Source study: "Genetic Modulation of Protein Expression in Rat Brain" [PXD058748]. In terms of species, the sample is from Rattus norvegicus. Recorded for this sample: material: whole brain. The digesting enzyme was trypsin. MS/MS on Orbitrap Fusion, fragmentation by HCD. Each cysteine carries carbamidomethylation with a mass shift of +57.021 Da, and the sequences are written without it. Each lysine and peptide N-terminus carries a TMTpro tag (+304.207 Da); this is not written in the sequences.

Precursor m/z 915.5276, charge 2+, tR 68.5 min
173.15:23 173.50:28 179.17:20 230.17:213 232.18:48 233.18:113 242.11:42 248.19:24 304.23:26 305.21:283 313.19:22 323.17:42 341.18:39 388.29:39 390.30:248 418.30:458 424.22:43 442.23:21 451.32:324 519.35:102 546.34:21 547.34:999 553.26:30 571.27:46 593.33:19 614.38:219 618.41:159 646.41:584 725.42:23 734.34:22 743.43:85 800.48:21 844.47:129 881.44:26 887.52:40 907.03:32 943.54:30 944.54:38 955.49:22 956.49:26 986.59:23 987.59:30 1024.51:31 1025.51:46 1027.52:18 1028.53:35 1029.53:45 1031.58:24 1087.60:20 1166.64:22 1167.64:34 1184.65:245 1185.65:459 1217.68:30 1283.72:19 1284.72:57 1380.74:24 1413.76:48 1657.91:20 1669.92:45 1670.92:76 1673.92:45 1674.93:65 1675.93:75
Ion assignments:
m/z 242.11: internal PGS
m/z 305.21: whole tag
m/z 341.18: internal VPGS
m/z 390.30: a1
m/z 418.30: b1
m/z 442.23: internal PGSVT
m/z 451.32: y1
m/z 519.35: a2
m/z 547.34: b2
m/z 571.27: internal PGSVTE
m/z 614.38: y2
m/z 618.41: a3
m/z 646.41: b3
m/z 725.42: y3-H2O
m/z 743.43: y3
m/z 800.48: b5
m/z 844.47: y4
m/z 887.52: b6
m/z 943.54: y5
m/z 986.59: b7
m/z 1087.60: y7
m/z 1166.64: y8-H2O
m/z 1184.65: y8
m/z 1283.72: y9
Likeliest peptide: IEVPGSVTEYK
How sure: 0.99
Close rivals: none in contention
Modified residues: only the fixed ones | Elemental formula: C71[13C]14H138N14[15N]4O25 | Theoretical neutral mass: 1829.0432 Da | Mass error: -1.4 ppm | Taxon: Rattus norvegicus | Precursor neutral mass: 1829.041 Da